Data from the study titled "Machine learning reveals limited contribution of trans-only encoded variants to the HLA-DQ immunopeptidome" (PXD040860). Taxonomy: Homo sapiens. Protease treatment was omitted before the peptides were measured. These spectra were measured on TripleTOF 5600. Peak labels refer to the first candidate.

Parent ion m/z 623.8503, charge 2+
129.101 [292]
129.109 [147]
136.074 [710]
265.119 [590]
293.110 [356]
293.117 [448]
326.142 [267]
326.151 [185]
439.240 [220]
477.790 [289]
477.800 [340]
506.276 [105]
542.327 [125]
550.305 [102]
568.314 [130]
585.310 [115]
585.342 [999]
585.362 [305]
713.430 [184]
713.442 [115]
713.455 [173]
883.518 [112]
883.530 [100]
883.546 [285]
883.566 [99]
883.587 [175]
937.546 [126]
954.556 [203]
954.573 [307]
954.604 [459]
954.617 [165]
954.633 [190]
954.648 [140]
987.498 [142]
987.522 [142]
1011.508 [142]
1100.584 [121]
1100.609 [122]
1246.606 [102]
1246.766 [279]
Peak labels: 585.342 [y5], 136.074 [Imm-Y], 265.119 [a2], 293.110 [b2], 954.573 [y9], 129.101 [y1-H2O], 477.790 [y9(2+)], 326.142 [internal PNN], 713.430 [y6], 987.498 [b9], 568.314 [y5-NH3], 937.546 [y9-NH3], 542.327 [y10(2+)], 1100.584 [b10], 883.530 [y8]
ID: YEAGLKPNNLK - high, 99%
Share of listed intensity explained: 49%; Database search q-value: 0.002; Source protein: Serotransferrin (TF, Q29443); Protein's organism: Bos taurus